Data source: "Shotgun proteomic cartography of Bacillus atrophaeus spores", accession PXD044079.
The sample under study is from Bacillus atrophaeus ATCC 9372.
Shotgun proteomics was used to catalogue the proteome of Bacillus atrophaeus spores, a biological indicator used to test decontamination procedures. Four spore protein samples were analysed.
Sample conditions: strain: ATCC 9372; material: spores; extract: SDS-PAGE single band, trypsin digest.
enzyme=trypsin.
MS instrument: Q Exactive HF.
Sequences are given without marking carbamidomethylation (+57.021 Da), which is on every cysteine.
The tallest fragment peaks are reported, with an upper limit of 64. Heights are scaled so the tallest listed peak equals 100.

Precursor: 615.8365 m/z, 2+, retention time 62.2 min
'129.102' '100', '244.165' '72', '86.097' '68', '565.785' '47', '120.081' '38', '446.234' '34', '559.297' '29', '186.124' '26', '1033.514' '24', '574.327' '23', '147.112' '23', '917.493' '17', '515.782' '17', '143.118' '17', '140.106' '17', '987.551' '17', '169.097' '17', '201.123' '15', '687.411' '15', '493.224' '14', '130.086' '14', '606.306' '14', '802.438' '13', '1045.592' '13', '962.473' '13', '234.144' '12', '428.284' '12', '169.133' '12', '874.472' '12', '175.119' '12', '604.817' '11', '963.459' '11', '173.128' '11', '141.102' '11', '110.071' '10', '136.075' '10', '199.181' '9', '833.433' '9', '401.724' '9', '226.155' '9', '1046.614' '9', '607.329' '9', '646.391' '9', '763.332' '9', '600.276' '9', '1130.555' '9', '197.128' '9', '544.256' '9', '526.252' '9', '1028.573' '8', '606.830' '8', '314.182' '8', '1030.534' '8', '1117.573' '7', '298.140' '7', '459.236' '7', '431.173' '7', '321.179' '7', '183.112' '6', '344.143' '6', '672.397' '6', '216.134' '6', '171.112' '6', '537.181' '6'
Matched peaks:
| m/z | ion |
|---|---|
| 175.119 | y1 +R |
| 446.234 | y4 +PSS |
| 574.327 | y5 +K |
| 687.411 | y6 +I |
| 802.438 | y7 +D |
| 401.724 | y7++ |
| 459.236 | y8++ +D |
| 1030.534 | y9 +L |
| 515.782 | y9++ |
| 1117.573 | y10 +S |
| 559.297 | y10++ |
| 201.123 | b2 +IS |
| 544.256 | b5 +LDD |
| 183.112 | b2-H2O |
| 526.252 | b5-H2O |
| 173.128 | a2 |
| 606.830 | p-H2O++ |
| 607.329 | p-NH3++ |
| 344.143 | internal LDD |
| 431.173 | internal SLDD |
| 86.097 | L/I immonium |
Peptide: ISLDDIKPSSR
ID confidence: 0.99
Chemical formula: C52H91N15O19 | Calculated mass: 1229.6616 Da | Matched intensity: 31% | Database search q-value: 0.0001 | Source protein: ABC efflux transporter ATP-binding protein (BATR1942_04980, A0ABN3Z7D6) | Location: 292-302 | Precursor neutral mass: 1229.658 Da
Probably mixed in: VPAENLLGDSSK (2+, m/z 615.32): y1 147.112, b2 197.128, y2 234.144, y5 493.224, y6 606.306, y8 833.433, y9 962.473, y10 1033.514